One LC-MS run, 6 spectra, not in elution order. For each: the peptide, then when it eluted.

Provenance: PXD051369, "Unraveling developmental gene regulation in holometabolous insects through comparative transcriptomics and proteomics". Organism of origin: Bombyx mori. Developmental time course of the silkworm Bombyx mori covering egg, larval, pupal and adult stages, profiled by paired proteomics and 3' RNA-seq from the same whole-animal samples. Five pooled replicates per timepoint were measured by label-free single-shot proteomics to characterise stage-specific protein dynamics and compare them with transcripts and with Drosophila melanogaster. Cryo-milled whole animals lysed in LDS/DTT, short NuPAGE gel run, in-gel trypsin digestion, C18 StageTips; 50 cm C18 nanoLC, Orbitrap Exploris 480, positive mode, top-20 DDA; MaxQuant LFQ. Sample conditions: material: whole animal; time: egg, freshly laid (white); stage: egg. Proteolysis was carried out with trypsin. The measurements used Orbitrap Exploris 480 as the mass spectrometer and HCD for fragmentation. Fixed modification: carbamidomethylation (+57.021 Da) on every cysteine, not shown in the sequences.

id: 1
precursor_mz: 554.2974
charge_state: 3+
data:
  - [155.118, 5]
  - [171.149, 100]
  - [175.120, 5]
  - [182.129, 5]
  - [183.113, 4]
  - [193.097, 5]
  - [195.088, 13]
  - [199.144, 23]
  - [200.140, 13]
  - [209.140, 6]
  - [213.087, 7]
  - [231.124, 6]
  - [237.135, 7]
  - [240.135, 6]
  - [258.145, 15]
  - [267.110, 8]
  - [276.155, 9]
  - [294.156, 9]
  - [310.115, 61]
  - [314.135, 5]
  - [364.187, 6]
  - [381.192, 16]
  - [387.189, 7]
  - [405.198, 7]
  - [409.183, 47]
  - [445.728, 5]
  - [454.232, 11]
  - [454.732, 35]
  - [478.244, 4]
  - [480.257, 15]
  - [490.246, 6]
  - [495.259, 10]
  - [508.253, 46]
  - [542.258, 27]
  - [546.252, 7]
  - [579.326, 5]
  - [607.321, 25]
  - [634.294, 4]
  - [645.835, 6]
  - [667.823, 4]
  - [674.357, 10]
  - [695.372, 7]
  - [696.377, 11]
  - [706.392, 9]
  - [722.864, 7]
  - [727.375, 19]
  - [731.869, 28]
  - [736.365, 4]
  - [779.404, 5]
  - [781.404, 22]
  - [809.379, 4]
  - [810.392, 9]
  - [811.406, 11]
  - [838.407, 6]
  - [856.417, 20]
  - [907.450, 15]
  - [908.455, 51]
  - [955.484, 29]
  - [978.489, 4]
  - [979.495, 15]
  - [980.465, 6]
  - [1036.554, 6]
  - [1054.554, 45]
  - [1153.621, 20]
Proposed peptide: VVDGHVVVEGKHEEK (0.90)
Fragment assignments:
171.149: a(2)
310.115: int. DGH
409.183: int. VDGH
508.253: b(5)
1054.554: y(9)
955.484: y(8)
731.869: y(13)²⁺
542.258: y(4)
607.321: b(6)
199.144: b(2)
781.404: y(14)²⁺
856.417: y(7)
1153.621: y(10)
727.375: y(6)
258.145: y(2)-H2O
480.257: a(5)
195.088: int. GH
674.357: y(12)²⁺
706.392: b(7)
276.155: y(2)
294.156: int. GHV
267.110: int. HE
405.198: y(3)
237.135: int. HV
722.864: y(13)-H2O²⁺
387.189: y(3)-H2O
364.187: y(6)²⁺
209.140: int. HV-CO
838.407: y(7)-H2O
490.246: b(5)-H2O
579.326: a(6)
478.244: y(8)²⁺
RT (min): 27.3

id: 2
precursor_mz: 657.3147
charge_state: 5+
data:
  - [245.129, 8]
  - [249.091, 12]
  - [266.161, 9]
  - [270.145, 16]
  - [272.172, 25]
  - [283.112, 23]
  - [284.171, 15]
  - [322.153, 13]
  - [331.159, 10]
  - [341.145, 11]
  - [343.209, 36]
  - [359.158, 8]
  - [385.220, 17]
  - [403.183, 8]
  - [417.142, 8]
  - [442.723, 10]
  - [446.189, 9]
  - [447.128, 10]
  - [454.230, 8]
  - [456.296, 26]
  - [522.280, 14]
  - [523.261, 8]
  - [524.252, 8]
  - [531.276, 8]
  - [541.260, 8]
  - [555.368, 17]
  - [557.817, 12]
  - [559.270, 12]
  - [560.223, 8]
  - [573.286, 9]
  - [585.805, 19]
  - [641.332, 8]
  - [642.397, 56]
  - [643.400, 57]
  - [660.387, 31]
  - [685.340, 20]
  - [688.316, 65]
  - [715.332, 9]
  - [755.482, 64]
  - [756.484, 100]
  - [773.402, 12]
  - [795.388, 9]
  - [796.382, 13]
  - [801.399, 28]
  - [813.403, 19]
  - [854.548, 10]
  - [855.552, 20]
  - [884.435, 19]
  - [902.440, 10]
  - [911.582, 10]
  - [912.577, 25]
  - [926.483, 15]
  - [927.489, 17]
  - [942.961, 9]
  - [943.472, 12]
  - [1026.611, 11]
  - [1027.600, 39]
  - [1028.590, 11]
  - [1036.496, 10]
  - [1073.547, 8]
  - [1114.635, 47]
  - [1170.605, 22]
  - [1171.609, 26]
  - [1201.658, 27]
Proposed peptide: KITDDDLTM(ox)YWDDVKEQPFLQYHTHK (0.99)
Fragment assignments:
688.316: b(6)
801.399: b(7)
1171.609: y(9) iso1
1170.605: y(9)
685.340: y(5)
884.435: b(8)-H2O
813.403: y(6)
585.805: y(9)²⁺
385.220: y(3)
927.489: y(7) iso1
284.171: y(2)
926.483: y(7)
522.280: y(4)
796.382: y(6)-NH3
773.402: a(7)
902.440: b(8)
442.723: b(8)-H2O²⁺
795.388: y(6)-H2O
573.286: b(5)
942.961: y(15)²⁺
266.161: y(2)-H2O
641.332: y(10)-NH3²⁺
417.142: int. WDD
1073.547: y(8)
RT (min): 94.5

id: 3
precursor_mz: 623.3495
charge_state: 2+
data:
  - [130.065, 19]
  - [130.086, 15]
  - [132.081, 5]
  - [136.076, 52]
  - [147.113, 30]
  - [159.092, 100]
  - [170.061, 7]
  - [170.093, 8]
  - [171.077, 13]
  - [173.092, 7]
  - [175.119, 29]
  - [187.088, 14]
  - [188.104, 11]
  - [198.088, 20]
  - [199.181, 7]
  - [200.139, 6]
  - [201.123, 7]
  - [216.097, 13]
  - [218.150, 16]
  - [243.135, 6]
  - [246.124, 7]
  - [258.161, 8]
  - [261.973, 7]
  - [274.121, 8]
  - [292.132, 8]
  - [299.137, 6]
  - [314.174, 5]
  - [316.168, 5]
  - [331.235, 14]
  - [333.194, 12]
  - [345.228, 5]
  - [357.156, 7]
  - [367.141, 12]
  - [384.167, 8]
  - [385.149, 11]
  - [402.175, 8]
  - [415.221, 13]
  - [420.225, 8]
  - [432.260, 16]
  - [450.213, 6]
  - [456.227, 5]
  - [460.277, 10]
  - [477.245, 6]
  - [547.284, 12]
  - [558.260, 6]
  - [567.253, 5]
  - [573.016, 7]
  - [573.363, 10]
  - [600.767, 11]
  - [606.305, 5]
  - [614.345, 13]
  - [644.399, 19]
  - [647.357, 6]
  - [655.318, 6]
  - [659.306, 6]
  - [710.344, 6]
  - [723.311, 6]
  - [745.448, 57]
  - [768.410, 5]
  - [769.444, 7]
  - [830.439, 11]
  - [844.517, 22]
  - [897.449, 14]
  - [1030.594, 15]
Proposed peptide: QSWVTALELAK (0.90)
Fragment assignments:
159.092: W immonium
745.448: y(7)
147.113: y(1)
844.517: y(8)
198.088: b(2)-H2O
644.399: y(6)
218.150: y(2)
130.086: y(1)-NH3
1030.594: y(9)
331.235: y(3)
897.449: b(8)-H2O
415.221: int. TALE
216.097: b(2)
614.345: prec-H2O²⁺
188.104: a(2)
385.149: b(3)-NH3
460.277: y(4)
573.363: y(5)
384.167: b(3)-H2O
402.175: b(3)
274.121: int. SW
201.123: y(2)-NH3
246.124: int. SW-CO
173.092: int. TA
200.139: y(2)-H2O
655.318: b(6)-H2O
243.135: int. LE
314.174: int. ALE
768.410: b(7)-H2O
RT (min): 98.6

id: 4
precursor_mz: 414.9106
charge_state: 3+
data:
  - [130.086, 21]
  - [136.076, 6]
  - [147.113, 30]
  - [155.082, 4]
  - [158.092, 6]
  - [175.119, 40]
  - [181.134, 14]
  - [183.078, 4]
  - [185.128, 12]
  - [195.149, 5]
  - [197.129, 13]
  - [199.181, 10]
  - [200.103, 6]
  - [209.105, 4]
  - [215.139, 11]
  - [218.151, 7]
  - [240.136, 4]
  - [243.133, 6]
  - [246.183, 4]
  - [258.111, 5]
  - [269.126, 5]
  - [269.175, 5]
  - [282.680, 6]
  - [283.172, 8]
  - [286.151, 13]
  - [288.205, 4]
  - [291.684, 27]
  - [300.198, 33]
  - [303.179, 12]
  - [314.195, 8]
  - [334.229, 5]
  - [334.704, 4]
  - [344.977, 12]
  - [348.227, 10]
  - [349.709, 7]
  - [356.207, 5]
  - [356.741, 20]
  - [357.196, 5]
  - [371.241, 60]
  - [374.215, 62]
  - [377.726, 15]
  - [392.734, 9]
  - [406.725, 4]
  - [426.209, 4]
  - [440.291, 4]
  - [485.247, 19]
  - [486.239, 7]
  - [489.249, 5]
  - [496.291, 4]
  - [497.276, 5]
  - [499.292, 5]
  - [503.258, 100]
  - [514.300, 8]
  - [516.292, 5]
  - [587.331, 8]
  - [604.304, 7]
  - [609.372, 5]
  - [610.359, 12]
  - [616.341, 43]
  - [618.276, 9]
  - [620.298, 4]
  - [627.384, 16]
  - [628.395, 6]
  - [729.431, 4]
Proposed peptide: KKQELLEAQR (0.99)
Fragment assignments:
503.258: y(4)
374.215: y(3)
616.341: y(5)
175.119: y(1)
485.247: y(4)-H2O
627.384: b(5)
286.151: y(2)-NH3
303.179: y(2)
610.359: b(5)-NH3
215.139: int. EL-CO
514.300: b(4)
314.195: b(5)²⁺
243.133: int. EL
158.092: y(1)-NH3
200.103: int. AQ
356.207: y(6)-H2O²⁺
609.372: b(5)-H2O
497.276: b(4)-NH3
258.111: int. QE
499.292: int. KQEL
729.431: y(6)
496.291: b(4)-H2O
RT (min): 26.5

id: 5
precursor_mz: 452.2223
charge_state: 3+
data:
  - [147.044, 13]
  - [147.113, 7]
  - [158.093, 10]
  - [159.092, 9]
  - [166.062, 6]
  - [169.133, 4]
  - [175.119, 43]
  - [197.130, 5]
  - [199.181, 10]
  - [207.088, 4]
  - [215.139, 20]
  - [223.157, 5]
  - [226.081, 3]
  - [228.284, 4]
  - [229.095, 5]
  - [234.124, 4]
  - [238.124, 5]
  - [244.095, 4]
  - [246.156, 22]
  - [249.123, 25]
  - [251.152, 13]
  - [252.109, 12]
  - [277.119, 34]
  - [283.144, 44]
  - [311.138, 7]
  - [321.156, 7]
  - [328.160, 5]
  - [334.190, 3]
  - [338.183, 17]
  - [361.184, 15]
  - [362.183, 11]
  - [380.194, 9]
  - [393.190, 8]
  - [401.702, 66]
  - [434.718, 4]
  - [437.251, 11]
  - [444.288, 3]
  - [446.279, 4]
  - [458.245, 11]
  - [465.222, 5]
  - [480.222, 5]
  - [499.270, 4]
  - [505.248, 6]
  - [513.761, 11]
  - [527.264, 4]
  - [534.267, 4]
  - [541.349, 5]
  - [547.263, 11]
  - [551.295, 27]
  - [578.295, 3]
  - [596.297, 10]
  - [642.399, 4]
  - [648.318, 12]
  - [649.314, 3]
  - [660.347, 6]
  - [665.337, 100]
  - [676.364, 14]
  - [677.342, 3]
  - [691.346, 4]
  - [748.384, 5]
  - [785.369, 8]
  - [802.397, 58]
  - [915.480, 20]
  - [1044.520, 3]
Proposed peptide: YFEIHNNVYR (0.99)
Fragment assignments:
665.337: y(5)
401.702: y(6)²⁺
802.397: y(6)
283.144: a(2)
175.119: y(1)
277.119: int. FE
551.295: y(4)
249.123: int. FE-CO
915.480: y(7)
338.183: y(2)
251.152: int. IH
252.109: int. HN
458.245: y(7)²⁺
437.251: y(3)
513.761: y(8)-H2O²⁺
362.183: int. EIH-H2O
158.093: y(1)-NH3
596.297: y(9)²⁺
380.194: int. EIH
393.190: y(6)-NH3²⁺
785.369: y(6)-NH3
321.156: y(2)-NH3
311.138: b(2)
229.095: int. NN
465.222: int. HNNV
223.157: int. IH-CO
328.160: int. NNV
534.267: y(4)-NH3
527.264: int. FEIH
1044.520: y(8)
RT (min): 59.1

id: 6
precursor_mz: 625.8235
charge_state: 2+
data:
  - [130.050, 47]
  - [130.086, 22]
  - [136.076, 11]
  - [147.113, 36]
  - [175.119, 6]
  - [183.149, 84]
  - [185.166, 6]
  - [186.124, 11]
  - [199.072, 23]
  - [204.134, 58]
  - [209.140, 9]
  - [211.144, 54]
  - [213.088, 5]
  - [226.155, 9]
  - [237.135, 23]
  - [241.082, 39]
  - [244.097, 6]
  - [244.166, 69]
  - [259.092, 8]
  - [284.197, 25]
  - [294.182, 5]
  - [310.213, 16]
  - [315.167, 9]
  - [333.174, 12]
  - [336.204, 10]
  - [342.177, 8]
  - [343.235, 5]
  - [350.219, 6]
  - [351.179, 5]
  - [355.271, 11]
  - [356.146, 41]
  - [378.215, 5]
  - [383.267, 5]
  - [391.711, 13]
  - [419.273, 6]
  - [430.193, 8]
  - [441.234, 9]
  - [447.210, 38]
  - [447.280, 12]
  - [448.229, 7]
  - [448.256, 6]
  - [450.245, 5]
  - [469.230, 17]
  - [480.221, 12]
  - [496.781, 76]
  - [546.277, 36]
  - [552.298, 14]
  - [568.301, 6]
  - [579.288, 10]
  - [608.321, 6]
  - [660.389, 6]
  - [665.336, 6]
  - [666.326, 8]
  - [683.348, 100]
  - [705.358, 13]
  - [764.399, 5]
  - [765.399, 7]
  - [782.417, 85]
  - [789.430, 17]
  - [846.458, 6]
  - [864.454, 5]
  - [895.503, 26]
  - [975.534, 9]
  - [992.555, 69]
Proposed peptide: (ac)-SEPIVHVNEGK (0.99)
Fragment assignments:
683.348: y(6)
782.417: y(7)
183.149: int. PI-CO
496.781: y(9)²⁺
992.555: y(9)
204.134: y(2)
211.144: int. PI
130.050: b(1)
356.146: b(3)
241.082: b(2)-H2O
147.113: y(1)
895.503: y(8)
237.135: int. VH
130.086: y(1)-NH3
469.230: b(4)
310.213: int. PIV
552.298: y(10)-H2O²⁺
705.358: b(6)
391.711: y(7)²⁺
333.174: y(3)
480.221: int. HVNE
186.124: y(2)-H2O
336.204: int. VHV
975.534: y(9)-NH3
315.167: y(3)-H2O
441.234: a(4)
209.140: int. VH-CO
342.177: y(6)²⁺
666.326: y(6)-NH3
259.092: b(2)
430.193: y(4)-NH3
350.219: int. IVH
665.336: y(6)-H2O
448.256: y(8)²⁺
568.301: b(5)
351.179: int. HVN
764.399: y(7)-H2O
450.245: int. VHVN
RT (min): 53.6